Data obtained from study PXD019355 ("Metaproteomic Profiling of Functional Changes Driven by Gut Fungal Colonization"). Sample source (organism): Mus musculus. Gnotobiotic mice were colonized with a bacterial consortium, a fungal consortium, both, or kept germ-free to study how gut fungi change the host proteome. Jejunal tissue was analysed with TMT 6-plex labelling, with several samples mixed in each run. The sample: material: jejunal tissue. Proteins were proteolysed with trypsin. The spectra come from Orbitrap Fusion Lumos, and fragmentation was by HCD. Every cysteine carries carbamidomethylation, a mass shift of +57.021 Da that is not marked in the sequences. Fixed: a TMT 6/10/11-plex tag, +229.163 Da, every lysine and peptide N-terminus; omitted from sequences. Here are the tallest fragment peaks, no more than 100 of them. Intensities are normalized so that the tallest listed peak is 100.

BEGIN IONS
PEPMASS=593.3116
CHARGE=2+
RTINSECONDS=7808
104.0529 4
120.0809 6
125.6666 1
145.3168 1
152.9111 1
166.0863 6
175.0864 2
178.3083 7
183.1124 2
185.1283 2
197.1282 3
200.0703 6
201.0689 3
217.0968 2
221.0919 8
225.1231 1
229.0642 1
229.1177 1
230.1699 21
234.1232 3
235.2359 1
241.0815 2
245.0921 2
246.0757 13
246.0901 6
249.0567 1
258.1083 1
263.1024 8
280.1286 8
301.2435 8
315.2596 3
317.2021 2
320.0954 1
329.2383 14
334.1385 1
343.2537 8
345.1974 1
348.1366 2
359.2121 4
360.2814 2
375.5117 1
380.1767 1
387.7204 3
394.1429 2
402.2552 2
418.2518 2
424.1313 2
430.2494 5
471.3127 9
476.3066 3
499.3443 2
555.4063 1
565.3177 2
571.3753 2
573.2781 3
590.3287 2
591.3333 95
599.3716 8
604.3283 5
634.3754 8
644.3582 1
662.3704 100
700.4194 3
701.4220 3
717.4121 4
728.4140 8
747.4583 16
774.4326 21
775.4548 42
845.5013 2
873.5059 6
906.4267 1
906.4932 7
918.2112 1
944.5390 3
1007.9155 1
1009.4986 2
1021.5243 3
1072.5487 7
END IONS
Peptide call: VFDAIMNF
Certainty: 99%
Close rivals: none found
Theoretical neutral mass: 1184.6103 Da | Share of listed intensity explained: 64% | Bond coverage: 7 of 7 | Protein match: Elongation factor 2 (Eef2, P58252) | Protein positions: 300-307 | Neutral mass: 1184.609 Da | Termini: one end was not made by the enzyme | Stretches of unproven order: none
Matched peaks:
662.3704: b4+
591.3333: b3+
775.4548: b5+
230.1699: cleaved tag
747.4583: a5+
329.2383: b1+
280.1286: y2+
634.3754: a4+
263.1024: y2-NH3+
301.2435: a1+
906.4932: b6+
120.0809: imm. F
166.0863: y1+
246.0901: internal-MN
104.0529: imm. M
476.3066: b2+
394.1429: y3-NH3+
185.1283: internal-AI
334.1385: internal-FDA
644.3582: b4-H2O+